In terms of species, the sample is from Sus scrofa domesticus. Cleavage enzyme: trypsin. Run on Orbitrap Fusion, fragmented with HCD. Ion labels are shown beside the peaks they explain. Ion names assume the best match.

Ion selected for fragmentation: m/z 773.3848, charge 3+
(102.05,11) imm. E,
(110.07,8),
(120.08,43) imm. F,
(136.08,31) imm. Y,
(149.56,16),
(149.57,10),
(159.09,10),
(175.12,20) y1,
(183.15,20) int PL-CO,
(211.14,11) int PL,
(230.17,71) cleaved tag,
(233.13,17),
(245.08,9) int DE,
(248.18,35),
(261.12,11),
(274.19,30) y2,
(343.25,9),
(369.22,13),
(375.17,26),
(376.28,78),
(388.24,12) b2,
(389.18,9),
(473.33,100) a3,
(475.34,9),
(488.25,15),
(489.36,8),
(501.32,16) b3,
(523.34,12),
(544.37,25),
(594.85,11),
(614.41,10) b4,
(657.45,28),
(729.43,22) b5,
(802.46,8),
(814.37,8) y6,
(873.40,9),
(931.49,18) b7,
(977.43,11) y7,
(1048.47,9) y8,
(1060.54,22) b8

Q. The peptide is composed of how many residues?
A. Residues: 18.

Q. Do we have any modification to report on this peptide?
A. Yes, namely a TMT 6/10/11-plex tag on the N-terminus.

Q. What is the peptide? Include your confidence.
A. [+229.1629]-SAILDSDEPLAYFYDDVR
How sure: 99%

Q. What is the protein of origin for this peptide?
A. Long-chain-fatty-acid--CoA ligase (ACSL1, A0A0B8S0C6), residues 74 to 91.

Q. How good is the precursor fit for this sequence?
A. Since the calculated m/z is 773.3845, the error works out to +0.4 ppm.

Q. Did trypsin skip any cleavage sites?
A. Missed sites: 0.